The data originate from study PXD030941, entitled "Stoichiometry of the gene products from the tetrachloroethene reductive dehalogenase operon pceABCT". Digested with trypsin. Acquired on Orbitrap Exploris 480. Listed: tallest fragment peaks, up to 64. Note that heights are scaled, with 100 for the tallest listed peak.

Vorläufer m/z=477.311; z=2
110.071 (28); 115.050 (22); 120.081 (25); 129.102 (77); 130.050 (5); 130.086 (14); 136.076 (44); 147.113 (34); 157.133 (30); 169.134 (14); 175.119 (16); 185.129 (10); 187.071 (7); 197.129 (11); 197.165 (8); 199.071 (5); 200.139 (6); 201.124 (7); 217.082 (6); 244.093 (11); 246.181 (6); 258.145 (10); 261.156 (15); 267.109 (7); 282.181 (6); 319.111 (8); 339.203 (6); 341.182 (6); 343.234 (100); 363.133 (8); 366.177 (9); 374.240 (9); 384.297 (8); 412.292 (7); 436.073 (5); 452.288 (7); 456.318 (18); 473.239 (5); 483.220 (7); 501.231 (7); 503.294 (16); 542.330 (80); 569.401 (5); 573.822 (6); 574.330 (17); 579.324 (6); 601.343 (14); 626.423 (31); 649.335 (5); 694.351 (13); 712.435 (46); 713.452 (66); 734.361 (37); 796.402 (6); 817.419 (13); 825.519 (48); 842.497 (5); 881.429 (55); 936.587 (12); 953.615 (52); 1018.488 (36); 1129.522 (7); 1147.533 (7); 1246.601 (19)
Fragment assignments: 147.113 y1 +K; 261.156 y3 +GG; 374.240 y4 +I; 542.330 y6 +PA; 712.435 y8 +GI; 825.519 y9 +L; 412.292 b4; 129.102 y1-18; 130.086 y1-17; 282.181 b3-17; 384.297 a4; 953.615 parent; 339.203 GIPA internal
Proposed sequence: KLGIPAIGGK - 0.99
Mods: none | Molecular formula: C44H80N12O11 | Theoretical neutral mass: 952.6070 Da | Explained intensity: 32% | Backbone bonds with an ion: 6 of 9 | Order taken from the database: G3-I4, P5-A6